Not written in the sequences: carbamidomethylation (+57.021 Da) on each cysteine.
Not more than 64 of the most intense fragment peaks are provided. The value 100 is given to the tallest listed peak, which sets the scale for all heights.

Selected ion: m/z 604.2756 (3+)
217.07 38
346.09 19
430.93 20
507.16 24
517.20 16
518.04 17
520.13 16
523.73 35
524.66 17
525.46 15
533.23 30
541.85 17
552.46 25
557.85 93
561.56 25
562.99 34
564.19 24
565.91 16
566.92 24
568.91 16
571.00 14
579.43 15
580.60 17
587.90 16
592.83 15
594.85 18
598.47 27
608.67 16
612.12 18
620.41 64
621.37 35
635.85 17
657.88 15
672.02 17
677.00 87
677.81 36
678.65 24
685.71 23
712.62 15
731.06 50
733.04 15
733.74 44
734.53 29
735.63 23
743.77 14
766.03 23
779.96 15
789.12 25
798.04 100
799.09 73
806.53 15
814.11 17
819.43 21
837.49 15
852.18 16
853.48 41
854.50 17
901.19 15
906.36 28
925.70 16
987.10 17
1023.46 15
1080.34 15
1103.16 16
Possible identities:
  SEEIIDGTSEM(+15.99)NEGKR, 90%
Molecular formula: C71H119N21O32S | Bond coverage: 5 of 15 | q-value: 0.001 | Measured neutral mass: 1809.805 Da
Ion assignments:
562.99  y10^2+
620.41  y11^2+
677.00  y12^2+
733.74  y13^2+
798.04  y14^2+
217.07  b2
346.09  b3
598.47  prec-H2O^3+

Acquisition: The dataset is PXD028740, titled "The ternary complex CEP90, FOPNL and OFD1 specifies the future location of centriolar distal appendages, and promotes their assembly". The material is from Homo sapiens. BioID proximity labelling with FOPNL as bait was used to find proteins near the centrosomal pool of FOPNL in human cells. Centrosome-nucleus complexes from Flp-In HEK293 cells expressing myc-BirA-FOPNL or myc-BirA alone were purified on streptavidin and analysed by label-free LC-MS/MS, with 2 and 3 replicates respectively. Protein cleavage by trypsin. Instrument: Orbitrap Fusion, CID. Fragments were measured at unit resolution, so match them within 0.5 m/z.